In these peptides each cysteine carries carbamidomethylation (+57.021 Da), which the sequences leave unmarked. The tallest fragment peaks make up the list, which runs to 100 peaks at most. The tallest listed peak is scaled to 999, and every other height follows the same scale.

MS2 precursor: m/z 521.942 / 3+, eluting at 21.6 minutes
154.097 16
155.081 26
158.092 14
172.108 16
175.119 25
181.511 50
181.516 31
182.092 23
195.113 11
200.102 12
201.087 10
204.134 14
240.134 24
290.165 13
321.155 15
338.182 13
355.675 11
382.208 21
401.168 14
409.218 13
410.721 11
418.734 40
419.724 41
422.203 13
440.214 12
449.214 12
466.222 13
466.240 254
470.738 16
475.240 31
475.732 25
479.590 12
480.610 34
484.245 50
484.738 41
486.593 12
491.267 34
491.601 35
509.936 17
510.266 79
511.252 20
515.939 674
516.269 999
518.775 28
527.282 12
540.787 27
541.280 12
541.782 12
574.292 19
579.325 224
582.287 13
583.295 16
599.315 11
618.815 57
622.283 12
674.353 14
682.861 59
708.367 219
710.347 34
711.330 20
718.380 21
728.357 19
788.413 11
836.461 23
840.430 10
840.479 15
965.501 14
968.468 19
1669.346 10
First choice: QAKAEAEKEIGAYR - 99%
Calculated monoisotopic mass: 1562.8053 Da
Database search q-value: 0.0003
Organism: Chlamydomonas reinhardtii
Assignments: 158.092 = y1-NH3, 172.108 = a2, 175.119 = y1, 182.092 = b2-H2O, 200.102 = b2, 201.087 = internal-AE, 290.165 = y5++, 321.155 = y2-NH3, 338.182 = y2, 355.675 = b7-H2O++, 382.208 = b4-NH3, 401.168 = internal-AEAE, 409.218 = y3, 418.734 = y7++, 419.724 = b8-H2O++, 449.214 = y4-NH3, 466.240 = y4, 484.245 = b9-H2O++, 484.738 = b9-NH3++, 510.266 = b5-H2O, 511.252 = b5-NH3, 515.939 = parent-H2O+++, 516.269 = parent-NH3+++, 518.775 = y9++, 540.787 = b10-H2O++, 541.280 = b10-NH3++, 541.782 = b10-NH3++ iso1, 574.292 = y10-H2O++, 579.325 = y5, 582.287 = b6-NH3, 583.295 = y10++, 599.315 = b6, 618.815 = y11++, 674.353 = y12-NH3++, 682.861 = y12++, 708.367 = y6, 710.347 = b7-H2O, 711.330 = b7-NH3, 718.380 = y13++, 728.357 = b7, 836.461 = y7, 965.501 = y8, 968.468 = b9-NH3

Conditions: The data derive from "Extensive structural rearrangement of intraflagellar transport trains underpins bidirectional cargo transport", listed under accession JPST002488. The sample was sourced from Chlamydomonas reinhardtii. Sample conditions: strain: CC-4422 (dhc1b-3, mt+); genotype: dhc1b-3 temperature-sensitive dynein-2 heavy chain mutant; material: cilia; treatment: 34 °C for 10 hours, in situ DSSO cross-linking; medium: Tris-acetate-phosphate (TAP); extract: DSSO cross-linked peptides, size exclusion chromatography fraction; fraction: SEC B12. The peptides result from digestion with trypsin. Run on Orbitrap Eclipse.